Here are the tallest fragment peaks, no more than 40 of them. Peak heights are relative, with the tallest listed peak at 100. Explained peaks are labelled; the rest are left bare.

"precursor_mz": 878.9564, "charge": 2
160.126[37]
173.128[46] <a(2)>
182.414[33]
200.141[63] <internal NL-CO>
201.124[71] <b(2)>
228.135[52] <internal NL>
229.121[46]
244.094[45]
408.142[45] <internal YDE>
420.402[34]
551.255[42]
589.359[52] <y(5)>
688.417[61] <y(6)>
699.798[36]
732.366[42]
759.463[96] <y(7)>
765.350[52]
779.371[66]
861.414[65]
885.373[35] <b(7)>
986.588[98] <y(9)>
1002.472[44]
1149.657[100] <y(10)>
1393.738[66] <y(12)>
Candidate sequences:
1. ISYDEYNLAVDTIIK	near certain, 99%
Chemical formula: C80H125N17O27
Error: +2.9 ppm
Share of listed intensity explained: 59%
Cleavages seen: 8 of 14
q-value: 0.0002
Termini: one end was not made by the enzyme
Residues whose order the peaks leave open: I1-S2, D4-E5, D11-K15

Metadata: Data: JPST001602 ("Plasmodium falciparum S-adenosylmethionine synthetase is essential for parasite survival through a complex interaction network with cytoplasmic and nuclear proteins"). The peptides come from proteins digested with trypsin. Precursor fragmentation: HCD.